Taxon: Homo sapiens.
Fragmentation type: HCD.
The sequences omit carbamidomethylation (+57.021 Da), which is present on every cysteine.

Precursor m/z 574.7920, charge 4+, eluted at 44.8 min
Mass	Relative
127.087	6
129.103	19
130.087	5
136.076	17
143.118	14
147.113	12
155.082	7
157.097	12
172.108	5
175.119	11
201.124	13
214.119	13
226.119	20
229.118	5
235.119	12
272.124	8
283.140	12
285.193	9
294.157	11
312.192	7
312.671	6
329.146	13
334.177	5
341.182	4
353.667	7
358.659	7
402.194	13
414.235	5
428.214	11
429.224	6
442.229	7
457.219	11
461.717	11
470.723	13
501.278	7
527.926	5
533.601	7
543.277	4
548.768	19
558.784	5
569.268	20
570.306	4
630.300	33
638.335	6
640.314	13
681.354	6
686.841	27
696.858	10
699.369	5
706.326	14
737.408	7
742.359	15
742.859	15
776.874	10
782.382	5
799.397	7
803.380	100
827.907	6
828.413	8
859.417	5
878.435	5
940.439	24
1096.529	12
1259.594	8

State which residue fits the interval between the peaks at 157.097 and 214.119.
The interval measures 57.022 and matches glycine (G), residue mass 57.021.

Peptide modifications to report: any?
No reportable modification.

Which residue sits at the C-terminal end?
It is arginine (R).

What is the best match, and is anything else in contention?
* VGGVDLTGPQLYGVHPHGSYSR (99%)

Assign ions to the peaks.
127.087 = int(GP-CO); 129.103 = a2; 136.076 = imm Y; 155.082 = int(GP); 157.097 = b2; 175.119 = y1; 201.124 = int(DL-CO); 214.119 = b3; 226.119 = int(PQ); 229.118 = int(DL); 235.119 = int(HP); 272.124 = int(GVD); 283.140 = int(GPQ); 294.157 = int(GVH); 329.146 = int(GGVD); 334.177 = int(LYG); 353.667 = y6++; 402.194 = y7++; 428.214 = b5; 457.219 = int(YGVH); 461.717 = y8-H2O++; 470.723 = y8++; 548.768 = y10++; 569.268 = y5; 630.300 = y11++; 681.354 = b8-H2O; 686.841 = y12++; 699.369 = b8; 706.326 = y6; 742.359 = y13-NH3++; 742.859 = y13-NH3++ 13C; 799.397 = y14++; 803.380 = y7; 827.907 = y15++; 828.413 = y15++ 13C; 878.435 = y16++; 940.439 = y8; 1096.529 = y10; 1259.594 = y11

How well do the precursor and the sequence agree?
The m/z should be 574.7922 in theory, so the error is -0.3 ppm.

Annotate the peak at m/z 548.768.
What appears at m/z 548.768 is y10++, namely the last 10 residues (GVHPHGSYSR), charge 2+.